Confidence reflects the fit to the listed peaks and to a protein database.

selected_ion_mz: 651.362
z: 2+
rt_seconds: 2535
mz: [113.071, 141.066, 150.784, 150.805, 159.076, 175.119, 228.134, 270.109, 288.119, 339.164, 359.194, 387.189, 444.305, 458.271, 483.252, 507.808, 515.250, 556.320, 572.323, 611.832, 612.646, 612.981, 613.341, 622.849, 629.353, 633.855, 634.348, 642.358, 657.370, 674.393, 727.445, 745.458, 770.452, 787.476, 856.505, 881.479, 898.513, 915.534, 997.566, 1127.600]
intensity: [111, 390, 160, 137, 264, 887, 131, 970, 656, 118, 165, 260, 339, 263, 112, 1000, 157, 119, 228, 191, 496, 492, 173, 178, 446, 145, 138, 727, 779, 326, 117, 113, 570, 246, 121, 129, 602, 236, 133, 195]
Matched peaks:
175.119 y1 +R
444.305 y3 +LR
674.393 y5 +TE
787.476 y6 +L
915.534 y7 +Q
458.271 y7++
507.808 y8++ +V
572.323 y9++ +E
622.849 y10++ +T
159.076 b2 +GT
288.119 b3 +E
387.189 b4 +V
515.250 b5 +Q
1127.600 b10
556.320 y4-NH3
657.370 y5-NH3
770.452 y6-NH3
898.513 y7-NH3
997.566 y8-NH3
141.066 b2-H2O
270.109 b3-H2O
359.194 a4
642.358 precursor-H2O++
228.134 int VQ
Top hit: GTEVQLTELRR (99%)
PTMs: none; Molecular formula: C54H96N18O19; Calculated mass: 1300.7099 Da; Backbone bonds with an ion: 8 of 10; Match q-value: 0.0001; Taxon: Homo sapiens; Measured neutral mass: 1300.709 Da; Order taken from the database: T7-E8, L9-R10

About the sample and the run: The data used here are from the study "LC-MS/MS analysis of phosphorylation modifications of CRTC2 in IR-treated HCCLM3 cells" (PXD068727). In terms of species, the sample is from Homo sapiens. Sample details: strain: HCCLM3; material: cells; treatment: ionizing irradiation; extract: CRTC2 pull-down, tryptic digest. The enzyme used for digestion was trypsin. How were the spectra acquired? On Orbitrap Eclipse, using HCD.